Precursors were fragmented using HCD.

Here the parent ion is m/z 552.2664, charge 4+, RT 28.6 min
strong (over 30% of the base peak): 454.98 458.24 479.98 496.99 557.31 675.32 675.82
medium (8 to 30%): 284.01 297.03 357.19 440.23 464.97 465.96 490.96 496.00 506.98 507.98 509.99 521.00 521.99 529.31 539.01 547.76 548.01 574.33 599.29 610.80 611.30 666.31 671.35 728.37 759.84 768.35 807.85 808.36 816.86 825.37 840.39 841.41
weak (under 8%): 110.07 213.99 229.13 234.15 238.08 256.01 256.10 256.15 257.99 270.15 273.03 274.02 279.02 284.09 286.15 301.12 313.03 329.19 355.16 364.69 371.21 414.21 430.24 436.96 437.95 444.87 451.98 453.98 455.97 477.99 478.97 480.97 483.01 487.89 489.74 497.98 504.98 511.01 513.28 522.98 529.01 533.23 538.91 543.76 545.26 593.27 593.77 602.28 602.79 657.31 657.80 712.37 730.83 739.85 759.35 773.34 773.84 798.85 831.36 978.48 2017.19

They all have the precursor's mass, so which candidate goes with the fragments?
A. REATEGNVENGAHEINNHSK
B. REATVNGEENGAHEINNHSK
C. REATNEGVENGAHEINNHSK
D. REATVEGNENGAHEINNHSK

Answer: B, REATVNGEENGAHEINNHSK.

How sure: high
Peak labels:
  110.07 imm. H
  234.15 y2
  270.15 b5-H2O++
  286.15 b2
  301.12 internal NGE
  329.19 a3
  357.19 b3
  364.69 b7++
  371.21 y3
  430.24 a4
  440.23 b4-H2O
  458.24 b4
  489.74 y8++
  529.31 a5
  545.26 y10-NH3++
  547.76 prec-H2O++++
  548.01 prec-NH3++++
  557.31 b5
  599.29 y5
  602.28 y11-NH3++
  610.80 y11++
  611.30 y11++ isotope
  666.31 y12-H2O++
  671.35 b6
  675.32 y12++
  675.82 y12++ isotope
  712.37 y6
  728.37 b7
  730.83 y13-H2O++
  739.85 y13++
  759.35 y14-H2O++
  759.84 y14-NH3++
  768.35 y14++
  816.86 y15-NH3++
  825.37 y15++
  840.39 b8-NH3
  841.41 y7
  978.48 y8